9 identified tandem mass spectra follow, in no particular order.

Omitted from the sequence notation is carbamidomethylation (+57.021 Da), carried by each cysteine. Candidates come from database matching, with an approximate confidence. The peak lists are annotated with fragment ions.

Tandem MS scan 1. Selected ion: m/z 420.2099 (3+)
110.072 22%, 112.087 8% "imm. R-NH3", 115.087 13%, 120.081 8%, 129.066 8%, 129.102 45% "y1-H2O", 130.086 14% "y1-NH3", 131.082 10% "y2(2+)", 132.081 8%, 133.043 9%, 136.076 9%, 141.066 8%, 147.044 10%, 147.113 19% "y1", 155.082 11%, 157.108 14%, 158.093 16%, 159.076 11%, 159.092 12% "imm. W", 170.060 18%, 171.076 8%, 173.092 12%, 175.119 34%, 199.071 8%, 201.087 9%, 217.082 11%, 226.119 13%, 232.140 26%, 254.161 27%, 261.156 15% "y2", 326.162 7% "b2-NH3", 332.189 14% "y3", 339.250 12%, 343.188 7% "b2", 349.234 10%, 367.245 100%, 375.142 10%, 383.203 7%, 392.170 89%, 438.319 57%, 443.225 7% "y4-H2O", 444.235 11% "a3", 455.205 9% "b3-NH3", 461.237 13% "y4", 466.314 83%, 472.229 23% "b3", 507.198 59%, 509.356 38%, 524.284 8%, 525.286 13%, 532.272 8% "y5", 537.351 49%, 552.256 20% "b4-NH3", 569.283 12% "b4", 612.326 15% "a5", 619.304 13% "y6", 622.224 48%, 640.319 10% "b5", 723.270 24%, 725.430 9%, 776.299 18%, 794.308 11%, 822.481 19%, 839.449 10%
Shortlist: {"WREPASAEANK": 0.99}
Molecular formula: C54H83N17O18
Share of listed intensity explained: 23%
Bonds covered: 9 of 10

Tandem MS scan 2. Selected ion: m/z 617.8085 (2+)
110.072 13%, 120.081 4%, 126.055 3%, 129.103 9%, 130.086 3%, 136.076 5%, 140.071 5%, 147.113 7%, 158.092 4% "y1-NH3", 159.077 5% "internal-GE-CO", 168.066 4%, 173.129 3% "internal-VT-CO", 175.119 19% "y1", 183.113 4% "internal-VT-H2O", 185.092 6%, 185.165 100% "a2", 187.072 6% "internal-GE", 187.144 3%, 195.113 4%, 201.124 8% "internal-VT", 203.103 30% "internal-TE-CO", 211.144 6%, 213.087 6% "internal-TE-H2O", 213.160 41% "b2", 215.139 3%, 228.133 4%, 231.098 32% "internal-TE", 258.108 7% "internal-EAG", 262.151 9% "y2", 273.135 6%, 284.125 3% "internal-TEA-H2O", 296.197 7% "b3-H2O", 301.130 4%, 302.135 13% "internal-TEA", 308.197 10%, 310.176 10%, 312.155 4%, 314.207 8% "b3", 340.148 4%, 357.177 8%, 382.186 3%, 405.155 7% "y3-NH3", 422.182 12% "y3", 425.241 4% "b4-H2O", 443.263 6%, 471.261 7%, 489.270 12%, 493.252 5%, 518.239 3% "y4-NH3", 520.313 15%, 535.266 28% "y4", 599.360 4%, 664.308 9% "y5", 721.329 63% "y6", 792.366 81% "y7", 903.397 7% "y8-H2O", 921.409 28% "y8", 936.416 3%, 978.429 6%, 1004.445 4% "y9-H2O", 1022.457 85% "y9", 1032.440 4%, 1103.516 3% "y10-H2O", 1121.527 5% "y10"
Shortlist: {"LVTEAGELCSR": 0.99}
Molecular formula: C50H87N15O19S
Share of listed intensity explained: 77%
Bonds covered: 10 of 10

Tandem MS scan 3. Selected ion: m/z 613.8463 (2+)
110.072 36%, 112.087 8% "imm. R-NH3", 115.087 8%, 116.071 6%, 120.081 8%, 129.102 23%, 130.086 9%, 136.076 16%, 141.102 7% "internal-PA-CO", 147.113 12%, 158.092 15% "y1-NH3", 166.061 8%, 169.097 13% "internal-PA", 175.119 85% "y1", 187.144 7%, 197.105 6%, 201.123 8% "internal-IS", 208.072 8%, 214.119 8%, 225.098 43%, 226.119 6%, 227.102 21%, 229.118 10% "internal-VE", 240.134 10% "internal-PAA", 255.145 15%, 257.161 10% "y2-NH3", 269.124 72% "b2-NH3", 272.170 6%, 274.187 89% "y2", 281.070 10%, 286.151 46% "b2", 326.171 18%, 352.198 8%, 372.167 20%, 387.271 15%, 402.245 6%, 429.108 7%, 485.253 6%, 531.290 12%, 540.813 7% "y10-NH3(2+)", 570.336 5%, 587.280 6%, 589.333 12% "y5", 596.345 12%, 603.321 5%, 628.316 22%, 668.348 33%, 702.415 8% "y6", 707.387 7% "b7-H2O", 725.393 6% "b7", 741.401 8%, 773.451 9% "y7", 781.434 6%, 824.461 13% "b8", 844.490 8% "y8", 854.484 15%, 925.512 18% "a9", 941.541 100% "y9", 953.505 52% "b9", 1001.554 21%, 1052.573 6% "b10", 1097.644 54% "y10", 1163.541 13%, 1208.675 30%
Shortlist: {"ERPAAISVEVR": 0.99}
Molecular formula: C52H91N17O17
Share of listed intensity explained: 56%
Bonds covered: 10 of 10

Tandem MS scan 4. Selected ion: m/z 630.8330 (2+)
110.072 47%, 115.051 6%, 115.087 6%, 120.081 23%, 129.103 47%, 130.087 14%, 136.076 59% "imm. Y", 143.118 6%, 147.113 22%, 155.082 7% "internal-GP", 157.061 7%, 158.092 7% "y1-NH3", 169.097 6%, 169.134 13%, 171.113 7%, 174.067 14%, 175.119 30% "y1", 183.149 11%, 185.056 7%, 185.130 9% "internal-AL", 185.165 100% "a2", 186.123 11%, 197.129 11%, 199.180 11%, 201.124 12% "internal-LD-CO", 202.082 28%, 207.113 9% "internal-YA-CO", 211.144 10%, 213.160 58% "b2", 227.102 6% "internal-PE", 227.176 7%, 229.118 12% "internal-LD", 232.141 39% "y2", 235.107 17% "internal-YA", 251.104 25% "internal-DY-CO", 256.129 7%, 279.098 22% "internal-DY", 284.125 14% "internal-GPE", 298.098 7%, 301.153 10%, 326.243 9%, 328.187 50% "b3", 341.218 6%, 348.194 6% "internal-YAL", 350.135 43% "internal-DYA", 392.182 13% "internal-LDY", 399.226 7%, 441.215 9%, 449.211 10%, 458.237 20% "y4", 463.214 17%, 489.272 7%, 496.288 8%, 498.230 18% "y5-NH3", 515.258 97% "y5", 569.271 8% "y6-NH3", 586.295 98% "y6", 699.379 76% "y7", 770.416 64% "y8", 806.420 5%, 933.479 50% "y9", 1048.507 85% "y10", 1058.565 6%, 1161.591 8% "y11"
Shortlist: {"VLDYALAGPEGR": 0.99}
Molecular formula: C56H89N15O18
Share of listed intensity explained: 72%
Bonds covered: 10 of 11

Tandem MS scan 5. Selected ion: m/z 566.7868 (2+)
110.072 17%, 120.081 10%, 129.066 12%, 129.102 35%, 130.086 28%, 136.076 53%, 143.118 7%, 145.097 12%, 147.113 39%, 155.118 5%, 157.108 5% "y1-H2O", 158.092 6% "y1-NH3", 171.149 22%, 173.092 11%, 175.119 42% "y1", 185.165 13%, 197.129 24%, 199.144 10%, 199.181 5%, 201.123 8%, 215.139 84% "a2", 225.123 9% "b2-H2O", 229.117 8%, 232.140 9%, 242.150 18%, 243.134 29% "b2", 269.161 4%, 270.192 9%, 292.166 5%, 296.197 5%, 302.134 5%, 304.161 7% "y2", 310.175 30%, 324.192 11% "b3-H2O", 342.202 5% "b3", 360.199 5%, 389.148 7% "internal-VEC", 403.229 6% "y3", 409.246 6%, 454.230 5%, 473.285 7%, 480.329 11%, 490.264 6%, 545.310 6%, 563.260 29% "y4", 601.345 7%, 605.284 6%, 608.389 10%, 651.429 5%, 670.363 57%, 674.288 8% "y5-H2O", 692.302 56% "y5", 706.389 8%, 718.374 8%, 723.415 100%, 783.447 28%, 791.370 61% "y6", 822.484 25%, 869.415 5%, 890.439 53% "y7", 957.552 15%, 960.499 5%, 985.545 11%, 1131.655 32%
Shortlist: {"EIVVECVER": 0.99}
Molecular formula: C47H81N13O17S
Share of listed intensity explained: 35%
Bonds covered: 7 of 8

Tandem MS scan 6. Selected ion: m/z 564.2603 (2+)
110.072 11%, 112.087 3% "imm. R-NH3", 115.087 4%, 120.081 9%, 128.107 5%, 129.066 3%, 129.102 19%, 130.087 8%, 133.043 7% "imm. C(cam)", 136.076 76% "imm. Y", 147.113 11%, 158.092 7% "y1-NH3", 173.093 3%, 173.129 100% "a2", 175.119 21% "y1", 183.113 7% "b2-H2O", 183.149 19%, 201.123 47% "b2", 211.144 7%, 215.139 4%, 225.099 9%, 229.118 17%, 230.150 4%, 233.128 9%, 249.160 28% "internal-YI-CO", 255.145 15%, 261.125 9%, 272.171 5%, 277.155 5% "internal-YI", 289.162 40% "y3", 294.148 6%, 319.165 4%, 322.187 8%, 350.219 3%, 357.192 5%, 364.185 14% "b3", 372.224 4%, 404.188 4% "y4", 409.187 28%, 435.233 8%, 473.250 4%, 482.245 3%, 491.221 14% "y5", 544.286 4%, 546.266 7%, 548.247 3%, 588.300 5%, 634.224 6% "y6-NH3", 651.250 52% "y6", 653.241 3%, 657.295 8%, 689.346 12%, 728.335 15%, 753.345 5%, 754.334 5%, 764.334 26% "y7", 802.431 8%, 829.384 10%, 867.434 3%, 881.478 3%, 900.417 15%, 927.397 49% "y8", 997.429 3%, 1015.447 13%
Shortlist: {"TVYICSDGGR": 0.99}
Molecular formula: C46H74N14O17S
Share of listed intensity explained: 58%
Bonds covered: 7 of 9

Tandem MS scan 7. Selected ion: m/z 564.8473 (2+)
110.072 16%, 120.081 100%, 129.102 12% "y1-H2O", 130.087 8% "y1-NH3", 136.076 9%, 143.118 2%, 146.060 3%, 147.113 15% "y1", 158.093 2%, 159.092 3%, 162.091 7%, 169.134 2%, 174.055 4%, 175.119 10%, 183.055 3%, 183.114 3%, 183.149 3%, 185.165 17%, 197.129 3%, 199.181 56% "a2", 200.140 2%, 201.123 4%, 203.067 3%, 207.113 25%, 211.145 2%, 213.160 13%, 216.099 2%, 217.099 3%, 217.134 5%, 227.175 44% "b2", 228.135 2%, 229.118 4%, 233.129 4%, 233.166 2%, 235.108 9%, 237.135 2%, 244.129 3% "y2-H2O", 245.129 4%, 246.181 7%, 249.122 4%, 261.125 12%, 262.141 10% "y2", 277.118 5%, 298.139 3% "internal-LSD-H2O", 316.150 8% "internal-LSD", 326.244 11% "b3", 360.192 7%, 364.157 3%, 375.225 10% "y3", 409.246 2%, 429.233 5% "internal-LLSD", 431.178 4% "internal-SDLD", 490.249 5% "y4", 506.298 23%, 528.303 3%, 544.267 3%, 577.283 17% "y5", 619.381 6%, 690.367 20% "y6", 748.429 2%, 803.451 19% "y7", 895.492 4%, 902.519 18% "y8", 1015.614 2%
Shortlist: {"LLVLLSDLDK": 0.99}
Molecular formula: C52H93N11O16
Share of listed intensity explained: 43%
Bonds covered: 8 of 9

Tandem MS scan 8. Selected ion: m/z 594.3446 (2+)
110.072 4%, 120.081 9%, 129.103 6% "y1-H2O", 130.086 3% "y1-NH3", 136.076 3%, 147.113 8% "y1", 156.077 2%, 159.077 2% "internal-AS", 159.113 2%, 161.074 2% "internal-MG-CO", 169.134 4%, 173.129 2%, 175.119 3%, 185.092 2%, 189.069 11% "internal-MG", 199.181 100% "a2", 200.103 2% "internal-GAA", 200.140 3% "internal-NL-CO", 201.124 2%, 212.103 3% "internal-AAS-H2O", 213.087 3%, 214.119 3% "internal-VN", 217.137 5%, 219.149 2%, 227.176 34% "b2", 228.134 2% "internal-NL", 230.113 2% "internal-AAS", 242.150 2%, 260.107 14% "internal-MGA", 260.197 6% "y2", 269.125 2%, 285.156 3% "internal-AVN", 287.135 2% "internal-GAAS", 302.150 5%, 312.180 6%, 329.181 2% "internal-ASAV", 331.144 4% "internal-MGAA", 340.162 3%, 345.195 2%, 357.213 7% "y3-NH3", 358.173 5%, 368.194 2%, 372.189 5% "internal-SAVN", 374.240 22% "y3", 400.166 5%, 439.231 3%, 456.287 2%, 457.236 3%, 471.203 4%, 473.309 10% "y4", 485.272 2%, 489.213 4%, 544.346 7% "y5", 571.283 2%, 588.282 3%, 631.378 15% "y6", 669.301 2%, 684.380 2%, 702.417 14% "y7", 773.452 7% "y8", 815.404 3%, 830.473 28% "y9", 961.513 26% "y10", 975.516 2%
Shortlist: {"LIMGAASAVNLK": 0.99}
Molecular formula: C52H94N14O15S
Share of listed intensity explained: 77%
Bonds covered: 10 of 11

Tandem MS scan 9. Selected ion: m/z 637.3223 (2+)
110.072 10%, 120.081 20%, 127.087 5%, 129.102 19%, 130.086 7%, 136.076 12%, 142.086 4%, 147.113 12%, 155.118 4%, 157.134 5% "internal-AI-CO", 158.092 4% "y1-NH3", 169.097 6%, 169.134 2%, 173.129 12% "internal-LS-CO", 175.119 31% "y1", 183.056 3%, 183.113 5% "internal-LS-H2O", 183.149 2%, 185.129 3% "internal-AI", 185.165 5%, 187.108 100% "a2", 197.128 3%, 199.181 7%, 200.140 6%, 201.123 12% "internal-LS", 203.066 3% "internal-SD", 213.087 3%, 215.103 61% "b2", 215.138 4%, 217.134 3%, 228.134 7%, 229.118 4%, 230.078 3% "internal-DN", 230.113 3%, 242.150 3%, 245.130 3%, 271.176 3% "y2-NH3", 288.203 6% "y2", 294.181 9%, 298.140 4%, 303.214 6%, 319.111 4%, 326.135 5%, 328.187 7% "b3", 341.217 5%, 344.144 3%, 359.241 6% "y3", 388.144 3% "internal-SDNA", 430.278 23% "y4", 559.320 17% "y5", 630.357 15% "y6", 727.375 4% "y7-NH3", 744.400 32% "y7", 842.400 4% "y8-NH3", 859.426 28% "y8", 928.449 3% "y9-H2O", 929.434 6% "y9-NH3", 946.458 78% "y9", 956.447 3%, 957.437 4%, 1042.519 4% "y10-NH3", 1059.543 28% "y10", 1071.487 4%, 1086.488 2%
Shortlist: {"DVLSDNAEAAIR": 0.99}
Molecular formula: C52H88N16O21
Share of listed intensity explained: 71%
Bonds covered: 10 of 11

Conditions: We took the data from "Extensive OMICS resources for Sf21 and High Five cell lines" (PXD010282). Organisms in this study: Spodoptera frugiperda and Trichoplusia ni. Proteolytic enzyme: trypsin. Where isotope peaks gave a fragment's charge, it was converted to its singly charged m/z.